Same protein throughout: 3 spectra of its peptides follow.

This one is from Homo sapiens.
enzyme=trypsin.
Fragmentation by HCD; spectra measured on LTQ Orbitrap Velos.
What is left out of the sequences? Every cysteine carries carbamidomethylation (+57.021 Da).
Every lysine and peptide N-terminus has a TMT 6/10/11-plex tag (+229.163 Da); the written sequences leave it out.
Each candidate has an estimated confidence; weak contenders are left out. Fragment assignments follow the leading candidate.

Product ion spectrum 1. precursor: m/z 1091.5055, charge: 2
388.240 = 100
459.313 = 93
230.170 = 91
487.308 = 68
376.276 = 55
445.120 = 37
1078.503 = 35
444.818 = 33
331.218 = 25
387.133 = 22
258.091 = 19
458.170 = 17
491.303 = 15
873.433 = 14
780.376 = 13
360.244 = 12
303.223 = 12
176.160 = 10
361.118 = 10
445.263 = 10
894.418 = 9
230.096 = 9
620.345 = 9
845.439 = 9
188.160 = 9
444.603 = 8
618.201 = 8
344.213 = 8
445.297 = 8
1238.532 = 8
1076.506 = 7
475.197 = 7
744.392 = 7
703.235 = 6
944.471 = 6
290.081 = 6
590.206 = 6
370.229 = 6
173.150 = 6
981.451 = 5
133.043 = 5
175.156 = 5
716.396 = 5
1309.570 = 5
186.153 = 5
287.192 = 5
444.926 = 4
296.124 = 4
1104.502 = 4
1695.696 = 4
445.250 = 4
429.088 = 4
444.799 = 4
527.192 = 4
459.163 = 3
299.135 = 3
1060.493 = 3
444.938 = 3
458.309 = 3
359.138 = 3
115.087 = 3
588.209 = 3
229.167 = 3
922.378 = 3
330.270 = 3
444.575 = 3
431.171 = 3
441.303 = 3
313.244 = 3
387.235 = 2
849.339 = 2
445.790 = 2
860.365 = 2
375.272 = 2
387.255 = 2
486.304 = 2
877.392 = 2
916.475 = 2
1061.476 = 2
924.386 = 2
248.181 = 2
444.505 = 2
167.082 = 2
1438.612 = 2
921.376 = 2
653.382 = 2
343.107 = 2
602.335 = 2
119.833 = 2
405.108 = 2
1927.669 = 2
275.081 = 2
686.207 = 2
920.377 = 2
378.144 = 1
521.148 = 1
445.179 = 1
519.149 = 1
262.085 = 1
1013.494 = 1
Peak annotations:
376.276  y1
491.303  y2
620.345  y3
780.376  y4
894.418  y5
981.451  y6
1078.503  y7
1238.532  y8
1309.570  y9
1438.612  y10
1695.696  y12
331.218  b1
388.240  b2
487.308  b3
744.392  b5
873.433  b6
944.471  b7
1104.502  b8
602.335  y3-H2O
877.392  y5-NH3
1060.493  y7-H2O
1061.476  y7-NH3
370.229  b2-H2O
303.223  a1
360.244  a2
459.313  a3
716.396  a5
845.439  a6
916.475  a7
1076.506  a8
230.096  internal PC-CO
258.091  internal PC
262.085  internal CE-CO
275.081  internal NC
290.081  internal CE
299.135  internal PSN
343.107  internal CEA-H2O
361.118  internal CEA
387.133  internal PCE
405.108  internal CED
458.170  internal PCEA
459.163  internal CPSN
519.149  internal NCED
521.148  internal CEAC
588.209  internal PSNCE
618.201  internal PCEAC
703.235  internal PSNCED
133.043  imm. C(cam)
230.170  intact tag
Best hit: TGVPCEACPSNCEDK
Assignment confidence: 99%

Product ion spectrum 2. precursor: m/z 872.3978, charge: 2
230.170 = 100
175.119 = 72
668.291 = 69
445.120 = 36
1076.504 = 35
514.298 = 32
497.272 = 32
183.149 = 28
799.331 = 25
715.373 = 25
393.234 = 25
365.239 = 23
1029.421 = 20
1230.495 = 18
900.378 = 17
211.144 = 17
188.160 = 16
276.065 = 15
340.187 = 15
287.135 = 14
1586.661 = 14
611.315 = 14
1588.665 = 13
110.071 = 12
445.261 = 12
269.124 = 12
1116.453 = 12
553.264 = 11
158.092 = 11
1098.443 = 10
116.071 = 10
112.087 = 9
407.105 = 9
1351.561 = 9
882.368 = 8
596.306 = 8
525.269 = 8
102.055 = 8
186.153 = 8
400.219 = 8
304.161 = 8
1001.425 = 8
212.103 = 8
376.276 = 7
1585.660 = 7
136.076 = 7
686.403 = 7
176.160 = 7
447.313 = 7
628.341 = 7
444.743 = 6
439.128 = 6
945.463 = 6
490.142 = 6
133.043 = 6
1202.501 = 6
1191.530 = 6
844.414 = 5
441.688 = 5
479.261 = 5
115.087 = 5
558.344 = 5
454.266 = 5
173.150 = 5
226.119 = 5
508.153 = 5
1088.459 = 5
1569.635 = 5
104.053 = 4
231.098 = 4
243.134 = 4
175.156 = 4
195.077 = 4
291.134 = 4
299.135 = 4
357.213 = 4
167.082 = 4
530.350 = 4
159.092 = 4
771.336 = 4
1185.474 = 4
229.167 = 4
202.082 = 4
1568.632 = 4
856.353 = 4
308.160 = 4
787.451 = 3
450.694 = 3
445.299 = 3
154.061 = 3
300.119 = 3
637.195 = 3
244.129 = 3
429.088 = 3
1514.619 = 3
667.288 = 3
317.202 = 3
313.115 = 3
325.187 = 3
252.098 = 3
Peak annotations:
175.119  y1
304.161  y2
514.298  y4
628.341  y5
715.373  y6
844.414  y7
945.463  y8
1076.504  y9
1191.530  y10
1351.561  y11
393.234  b1
553.264  b2
668.291  b3
799.331  b4
900.378  b5
1029.421  b6
1116.453  b7
1230.495  b8
158.092  y1-NH3
287.135  y2-NH3
400.219  y3-NH3
497.272  y4-NH3
611.315  y5-NH3
882.368  b5-H2O
1098.443  b7-H2O
365.239  a1
525.269  a2
771.336  a4
1001.425  a6
1088.459  a7
1202.501  a8
183.149  internal PL-CO
202.082  internal SN
211.144  internal PL
212.103  internal NP
231.098  internal TE
243.134  internal LE
276.065  internal CD
299.135  internal SNP
325.187  internal NPL
340.187  internal PLE
407.105  internal CDM
508.153  internal CDMT
102.055  imm. E
104.053  imm. M
112.087  imm. R-NH3
133.043  imm. C(cam)
136.076  imm. Y
230.170  intact tag
Best hit: YCDMTESNPLER
Assignment confidence: 99%

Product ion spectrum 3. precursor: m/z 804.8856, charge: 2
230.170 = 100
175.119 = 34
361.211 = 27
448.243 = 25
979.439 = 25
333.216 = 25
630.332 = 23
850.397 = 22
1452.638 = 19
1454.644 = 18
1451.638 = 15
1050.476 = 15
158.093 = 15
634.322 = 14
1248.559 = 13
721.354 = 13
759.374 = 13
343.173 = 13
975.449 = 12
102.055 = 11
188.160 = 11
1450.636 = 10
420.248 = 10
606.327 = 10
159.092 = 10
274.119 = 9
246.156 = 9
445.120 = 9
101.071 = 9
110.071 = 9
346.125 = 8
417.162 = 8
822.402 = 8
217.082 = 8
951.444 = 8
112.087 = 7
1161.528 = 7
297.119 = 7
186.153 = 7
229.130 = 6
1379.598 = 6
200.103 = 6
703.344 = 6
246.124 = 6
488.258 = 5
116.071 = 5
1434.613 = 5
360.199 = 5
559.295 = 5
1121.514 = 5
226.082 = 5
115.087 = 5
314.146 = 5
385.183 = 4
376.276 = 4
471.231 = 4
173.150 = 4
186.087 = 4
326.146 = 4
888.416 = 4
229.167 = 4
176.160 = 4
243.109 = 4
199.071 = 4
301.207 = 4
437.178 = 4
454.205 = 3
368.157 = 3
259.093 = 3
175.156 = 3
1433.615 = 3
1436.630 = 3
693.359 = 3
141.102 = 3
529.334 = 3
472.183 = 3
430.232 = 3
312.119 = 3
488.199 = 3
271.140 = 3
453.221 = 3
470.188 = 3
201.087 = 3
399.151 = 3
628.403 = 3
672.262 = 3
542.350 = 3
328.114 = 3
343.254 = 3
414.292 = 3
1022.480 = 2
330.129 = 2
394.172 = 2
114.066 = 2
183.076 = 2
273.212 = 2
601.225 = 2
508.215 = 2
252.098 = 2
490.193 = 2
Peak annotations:
175.119  y1
246.156  y2
360.199  y3
488.258  y4
559.295  y5
630.332  y6
759.374  y7
888.416  y8
975.449  y9
1161.528  y10
1248.559  y11
361.211  b1
448.243  b2
634.322  b3
721.354  b4
850.397  b5
979.439  b6
1050.476  b7
1121.514  b8
158.093  y1-NH3
229.130  y2-NH3
343.173  y3-NH3
471.231  y4-NH3
430.232  b2-H2O
703.344  b4-H2O
333.216  a1
420.248  a2
606.327  a3
693.359  a4
822.402  a5
951.444  a6
1022.480  a7
183.076  internal EA-H2O
186.087  internal NA
199.071  internal SE-H2O
200.103  internal AQ
201.087  internal EA
217.082  internal SE
243.109  internal QN
246.124  internal SW-CO
259.093  internal EE
271.140  internal AAQ
274.119  internal SW
312.119  internal EEA-H2O
314.146  internal AQN
328.114  internal SEE-H2O
330.129  internal EEA
346.125  internal SEE
385.183  internal AAQN
417.162  internal SEEA
490.193  internal SWSE
101.071  imm. Q
102.055  imm. E
112.087  imm. R-NH3
159.092  imm. W
230.170  intact tag
Best hit: MSWSEEAAQNAR
Assignment confidence: 99%

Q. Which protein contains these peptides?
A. Cysteine-rich secretory protein 1 (CRISP1, P54107).

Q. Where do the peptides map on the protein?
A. MSWSEEAAQNAR (65-76), YCDMTESNPLER (81-92), TGVPCEACPSNCEDK (191-205).

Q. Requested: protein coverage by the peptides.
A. 39 of 249 residues; coverage 16%.